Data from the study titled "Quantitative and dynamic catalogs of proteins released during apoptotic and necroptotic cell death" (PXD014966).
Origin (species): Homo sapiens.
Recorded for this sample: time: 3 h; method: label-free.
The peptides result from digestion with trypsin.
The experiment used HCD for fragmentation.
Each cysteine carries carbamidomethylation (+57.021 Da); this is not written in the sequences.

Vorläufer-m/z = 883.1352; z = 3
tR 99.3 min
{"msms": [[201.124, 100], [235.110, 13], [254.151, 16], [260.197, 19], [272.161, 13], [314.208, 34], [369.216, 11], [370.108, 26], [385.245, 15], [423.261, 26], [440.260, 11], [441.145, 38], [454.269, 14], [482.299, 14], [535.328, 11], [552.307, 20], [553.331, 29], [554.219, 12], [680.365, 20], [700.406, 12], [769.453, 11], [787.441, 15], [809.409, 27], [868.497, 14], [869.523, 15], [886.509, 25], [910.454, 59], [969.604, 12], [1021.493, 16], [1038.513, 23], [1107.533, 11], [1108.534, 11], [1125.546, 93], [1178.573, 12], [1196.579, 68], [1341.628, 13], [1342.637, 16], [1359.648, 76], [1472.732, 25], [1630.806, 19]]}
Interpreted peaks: {"260.197": "y2", "423.261": "y3", "552.307": "y4", "680.365": "y5", "809.409": "y6", "910.454": "y7", "1038.513": "y8", "1125.546": "y9", "1196.579": "y10", "1359.648": "y11", "1472.732": "y12", "1630.806": "y14", "201.124": "b2", "314.208": "b3", "385.245": "b4", "1021.493": "y8-NH3", "1107.533": "y9-H2O", "1178.573": "y10-H2O", "1341.628": "y11-H2O", "454.269": "b5-H2O", "553.331": "b6-H2O", "700.406": "b7-H2O", "787.441": "b8-H2O", "886.509": "b9-H2O", "235.110": "int FS", "254.151": "int LAS-H2O", "272.161": "int LAS", "1108.534": "y9-H2O isotope", "1342.637": "y11-H2O isotope"}
Possible sequences:
#1 TVLASVFSVLSAIYASQTEQEYLK	very strong
Modified residues: none; Precursor mass error: +1.7 ppm; Bonds covered: 15 of 23; Protein match: Protein SAAL1 (SAAL1, Q96ER3); Protein's organism: Homo sapiens; Measured neutral mass: 2646.384 Da; Order not shown by the fragments: T1-V2, S5-L10, S11-A12, L23-K24